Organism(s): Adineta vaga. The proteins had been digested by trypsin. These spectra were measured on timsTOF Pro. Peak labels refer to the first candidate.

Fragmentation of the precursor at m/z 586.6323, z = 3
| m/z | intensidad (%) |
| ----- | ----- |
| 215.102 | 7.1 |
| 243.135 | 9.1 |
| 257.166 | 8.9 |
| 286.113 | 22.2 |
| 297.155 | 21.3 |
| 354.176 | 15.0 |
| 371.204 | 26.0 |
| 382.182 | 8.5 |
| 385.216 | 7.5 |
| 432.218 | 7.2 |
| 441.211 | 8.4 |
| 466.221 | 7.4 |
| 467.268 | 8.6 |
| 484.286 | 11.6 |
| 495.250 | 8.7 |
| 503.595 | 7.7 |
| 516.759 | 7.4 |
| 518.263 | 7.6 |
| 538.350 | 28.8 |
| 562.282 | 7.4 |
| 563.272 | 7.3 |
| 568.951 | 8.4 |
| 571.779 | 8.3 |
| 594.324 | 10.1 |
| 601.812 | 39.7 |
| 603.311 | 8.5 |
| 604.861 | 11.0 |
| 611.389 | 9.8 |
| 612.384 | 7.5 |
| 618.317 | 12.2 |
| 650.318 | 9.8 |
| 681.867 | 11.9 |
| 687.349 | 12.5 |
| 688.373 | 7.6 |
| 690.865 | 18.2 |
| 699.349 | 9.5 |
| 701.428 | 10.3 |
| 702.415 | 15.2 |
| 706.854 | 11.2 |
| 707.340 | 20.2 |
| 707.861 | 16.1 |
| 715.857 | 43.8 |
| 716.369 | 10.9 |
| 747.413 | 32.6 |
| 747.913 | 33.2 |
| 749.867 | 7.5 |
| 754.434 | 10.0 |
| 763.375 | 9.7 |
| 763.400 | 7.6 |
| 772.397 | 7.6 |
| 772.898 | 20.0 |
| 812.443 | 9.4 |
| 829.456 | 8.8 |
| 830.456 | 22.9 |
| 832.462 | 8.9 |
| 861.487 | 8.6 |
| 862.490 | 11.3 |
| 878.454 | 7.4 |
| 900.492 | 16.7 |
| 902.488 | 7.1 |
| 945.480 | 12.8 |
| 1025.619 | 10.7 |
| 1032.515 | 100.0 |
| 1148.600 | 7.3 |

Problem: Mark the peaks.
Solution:
- b2, 215.102
- internal GGNG, 286.113
- b4, 385.216
- y8^2, 516.759
- y4, 538.350
- y10^2, 601.812
- y11-NH3^2, 650.318
- y12^2, 687.349
- y13-H2O^2, 706.854
- y13-NH3^2, 707.340
- y13^2, 715.857
- y14-H2O^2, 763.400
- y14^2, 772.397
- y6-H2O, 812.443
- y6, 830.456
- y7, 945.480
- y8, 1032.515

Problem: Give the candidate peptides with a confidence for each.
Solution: DVLGGNGISDEYHIIR
Match confidence: 99%
Could also be: none in contention

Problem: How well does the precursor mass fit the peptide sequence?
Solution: Error +0.4 ppm vs. calculated m/z 586.6321.

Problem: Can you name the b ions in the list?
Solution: b2 and b4.